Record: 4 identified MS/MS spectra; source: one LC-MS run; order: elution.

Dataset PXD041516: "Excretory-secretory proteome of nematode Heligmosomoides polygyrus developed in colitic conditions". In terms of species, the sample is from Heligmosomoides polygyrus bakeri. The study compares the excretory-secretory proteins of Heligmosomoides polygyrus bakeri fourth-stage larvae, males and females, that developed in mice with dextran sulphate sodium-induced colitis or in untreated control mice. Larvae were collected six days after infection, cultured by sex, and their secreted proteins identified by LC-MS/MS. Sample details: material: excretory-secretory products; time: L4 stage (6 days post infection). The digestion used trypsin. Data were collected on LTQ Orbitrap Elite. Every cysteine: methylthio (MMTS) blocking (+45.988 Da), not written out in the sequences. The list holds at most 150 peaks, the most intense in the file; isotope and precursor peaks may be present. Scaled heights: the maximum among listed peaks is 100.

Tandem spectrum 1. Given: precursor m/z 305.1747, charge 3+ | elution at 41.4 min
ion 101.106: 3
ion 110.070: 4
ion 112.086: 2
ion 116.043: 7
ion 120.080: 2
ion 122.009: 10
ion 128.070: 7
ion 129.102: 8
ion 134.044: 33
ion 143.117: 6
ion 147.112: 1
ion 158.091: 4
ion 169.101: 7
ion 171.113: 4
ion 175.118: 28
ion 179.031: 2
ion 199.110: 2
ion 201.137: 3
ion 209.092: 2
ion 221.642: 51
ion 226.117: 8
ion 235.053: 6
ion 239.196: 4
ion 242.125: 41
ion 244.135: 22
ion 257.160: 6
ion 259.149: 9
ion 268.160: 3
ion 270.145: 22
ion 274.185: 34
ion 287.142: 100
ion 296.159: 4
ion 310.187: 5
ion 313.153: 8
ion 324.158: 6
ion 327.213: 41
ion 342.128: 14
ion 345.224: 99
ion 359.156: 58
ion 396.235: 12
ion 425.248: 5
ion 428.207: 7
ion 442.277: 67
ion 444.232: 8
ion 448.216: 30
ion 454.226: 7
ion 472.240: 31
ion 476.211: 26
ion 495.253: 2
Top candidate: KDDLPAVR [near certain, 99%]
Cleavages seen: 5 of 7
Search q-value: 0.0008
From protein: protein disulfide-isomerase (HPBE_LOCUS6202, A0A183FHF8)
Precursor neutral mass: 912.502 Da
Order taken from the database: K1-D3
Peak identities:
345.224: y(3)
442.277: y(4)
359.156: b(3)
221.642: y(4)^2+
327.213: y(3)-H2O
274.185: y(2)
472.240: b(4)
175.118: y(1)
342.128: b(3)-NH3
226.117: b(2)-H2O
454.226: b(4)-H2O
257.160: y(2)-NH3
143.117: internal-AV-CO
425.248: y(4)-NH3
158.091: y(1)-NH3
171.113: internal-AV
101.106: a(1)
112.086: imm. R-NH3

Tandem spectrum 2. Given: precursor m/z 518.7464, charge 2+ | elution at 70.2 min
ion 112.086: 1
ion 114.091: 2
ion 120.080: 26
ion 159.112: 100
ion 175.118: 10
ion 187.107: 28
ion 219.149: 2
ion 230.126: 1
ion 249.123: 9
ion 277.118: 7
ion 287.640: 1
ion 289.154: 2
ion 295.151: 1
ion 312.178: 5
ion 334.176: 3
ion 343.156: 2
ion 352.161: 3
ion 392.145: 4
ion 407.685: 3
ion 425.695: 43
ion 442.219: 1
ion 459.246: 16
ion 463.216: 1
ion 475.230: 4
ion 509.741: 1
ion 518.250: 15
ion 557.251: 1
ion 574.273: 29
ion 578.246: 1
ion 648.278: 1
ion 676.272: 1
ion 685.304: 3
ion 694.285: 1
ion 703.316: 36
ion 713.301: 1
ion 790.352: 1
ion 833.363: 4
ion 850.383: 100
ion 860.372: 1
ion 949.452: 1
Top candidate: SVFEDFHR [near certain, 99%]
Cleavages seen: 7 of 7
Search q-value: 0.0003
From protein: Inhibitor_I29 domain-containing protein (HPBE_LOCUS856, A0A183F3W3)
Precursor neutral mass: 1035.478 Da
Order taken from the database: none
Peak identities:
850.383: y(6)
159.112: a(2)
425.695: y(6)^2+
703.316: y(5)
574.273: y(4)
187.107: b(2)
120.080: imm. F
459.246: y(3)
175.118: y(1)
249.123: internal-FE-CO
277.118: internal-FE
312.178: y(2)
833.363: y(6)-NH3
392.145: internal-FED
475.230: y(7)^2+
685.304: y(5)-H2O
334.176: b(3)
352.161: y(5)^2+
343.156: y(5)-H2O^2+
287.640: y(4)^2+
557.251: y(4)-NH3
295.151: y(2)-NH3
509.741: p-H2O^2+
949.452: y(7)
442.219: y(3)-NH3
578.246: b(5)
463.216: b(4)
112.086: imm. R-NH3

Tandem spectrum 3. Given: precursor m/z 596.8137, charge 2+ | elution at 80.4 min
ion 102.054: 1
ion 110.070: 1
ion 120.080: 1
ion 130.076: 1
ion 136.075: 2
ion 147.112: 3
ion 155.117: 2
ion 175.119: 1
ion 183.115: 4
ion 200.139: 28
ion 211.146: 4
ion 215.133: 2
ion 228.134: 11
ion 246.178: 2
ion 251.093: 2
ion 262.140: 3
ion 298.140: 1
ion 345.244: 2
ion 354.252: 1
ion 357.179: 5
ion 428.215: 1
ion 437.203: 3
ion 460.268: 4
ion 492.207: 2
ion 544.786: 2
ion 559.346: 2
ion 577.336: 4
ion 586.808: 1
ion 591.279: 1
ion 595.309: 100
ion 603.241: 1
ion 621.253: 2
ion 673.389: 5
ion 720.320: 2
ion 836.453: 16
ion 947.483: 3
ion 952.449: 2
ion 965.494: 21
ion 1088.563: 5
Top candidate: NLEYNVDVVK [near certain, 99%]
Cleavages seen: 8 of 9
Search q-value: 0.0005
From protein: SCP domain-containing protein (HPBE_LOCUS10934, A0A3P7Z9I3)
Precursor neutral mass: 1191.613 Da
Order taken from the database: N1-L2
Peak identities:
200.139: a(2)
965.494: y(8)
836.453: y(7)
228.134: b(2)
357.179: b(3)
673.389: y(6)
460.268: y(4)
947.483: y(8)-H2O
147.112: y(1)
345.244: y(3)
246.178: y(2)
559.346: y(5)
136.075: imm. Y
492.207: internal-YNVD
102.054: imm. E
428.215: internal-NVDV

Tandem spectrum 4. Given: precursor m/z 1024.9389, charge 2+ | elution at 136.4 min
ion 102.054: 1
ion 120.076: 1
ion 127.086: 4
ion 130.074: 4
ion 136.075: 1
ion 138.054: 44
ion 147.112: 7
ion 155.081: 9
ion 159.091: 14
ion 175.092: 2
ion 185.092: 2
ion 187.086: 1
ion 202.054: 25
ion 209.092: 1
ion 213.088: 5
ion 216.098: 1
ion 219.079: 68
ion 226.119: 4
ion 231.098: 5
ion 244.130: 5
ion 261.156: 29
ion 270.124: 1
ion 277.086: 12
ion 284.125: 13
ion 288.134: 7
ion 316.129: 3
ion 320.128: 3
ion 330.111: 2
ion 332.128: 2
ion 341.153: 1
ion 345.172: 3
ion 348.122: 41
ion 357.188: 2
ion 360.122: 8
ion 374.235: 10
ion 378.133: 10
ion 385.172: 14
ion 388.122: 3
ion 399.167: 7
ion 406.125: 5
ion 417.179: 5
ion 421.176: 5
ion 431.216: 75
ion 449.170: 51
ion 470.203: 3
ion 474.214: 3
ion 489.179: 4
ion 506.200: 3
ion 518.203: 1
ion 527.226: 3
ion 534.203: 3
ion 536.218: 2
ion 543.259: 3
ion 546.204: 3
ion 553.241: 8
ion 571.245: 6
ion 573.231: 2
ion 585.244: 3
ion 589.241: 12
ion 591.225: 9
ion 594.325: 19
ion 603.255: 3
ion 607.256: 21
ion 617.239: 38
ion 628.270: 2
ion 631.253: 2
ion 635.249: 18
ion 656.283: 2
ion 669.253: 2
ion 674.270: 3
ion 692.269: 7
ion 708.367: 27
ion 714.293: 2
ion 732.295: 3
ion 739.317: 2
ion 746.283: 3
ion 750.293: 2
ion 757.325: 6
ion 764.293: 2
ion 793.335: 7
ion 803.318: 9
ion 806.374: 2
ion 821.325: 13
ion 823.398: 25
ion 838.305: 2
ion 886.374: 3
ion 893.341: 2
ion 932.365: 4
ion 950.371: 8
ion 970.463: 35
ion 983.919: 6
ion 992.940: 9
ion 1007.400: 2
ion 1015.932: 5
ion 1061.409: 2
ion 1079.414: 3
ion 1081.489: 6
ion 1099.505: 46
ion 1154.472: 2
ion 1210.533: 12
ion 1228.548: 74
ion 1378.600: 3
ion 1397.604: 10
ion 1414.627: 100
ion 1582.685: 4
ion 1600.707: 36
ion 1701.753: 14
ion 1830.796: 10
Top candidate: AM[+15.9949]ETWWEEFDNYGLNK [near certain, 99%]
Cleavages seen: 12 of 15
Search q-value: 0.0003
From protein: SCP domain-containing protein (HPBE_LOCUS2941, A0A183F9U8)
Precursor neutral mass: 2047.863 Da
Order taken from the database: A1-M2, Y12-L14
Peak identities:
1414.627: y(11)
1228.548: y(10)
219.079: b(2)
449.170: b(4)
1099.505: y(9)
348.122: b(3)
617.239: b(5)-H2O
1600.707: y(12)
970.463: y(8)
261.156: y(2)
708.367: y(6)
823.398: y(7)
607.256: a(5)
594.325: y(5)
635.249: b(5)
1701.753: y(13)
385.172: b(4)-CH4SO
159.091: imm. W
821.325: b(6)
284.125: b(3)-CH4SO
277.086: internal-M[+15.9949]E
1210.533: y(10)-H2O
1830.796: y(14)
378.133: internal-M[+15.9949]ET
1397.604: y(11)-NH3
155.081: b(2)-CH4SO
992.940: p-CH4SO^2+
803.318: b(6)-H2O
360.122: internal-M[+15.9949]ET-H2O
950.371: b(7)
793.335: a(6)
399.167: internal-ETW-H2O
288.134: internal-TW
147.112: y(1)
757.325: b(6)-CH4SO
1081.489: y(9)-H2O
1015.932: p-H2O^2+
244.130: y(2)-NH3
213.088: internal-ET-H2O
231.098: internal-ET
417.179: internal-ETW
421.176: a(4)
932.365: b(7)-H2O
1582.685: y(12)-H2O
1079.414: b(8)
316.129: internal-WE
320.128: a(3)
603.255: internal-ETWW
474.214: internal-TWW
886.374: b(7)-CH4SO
806.374: y(7)-NH3
330.111: b(3)-H2O
631.253: internal-WWEE
1061.409: b(8)-H2O
270.124: internal-TW-H2O
136.075: imm. Y
102.054: imm. E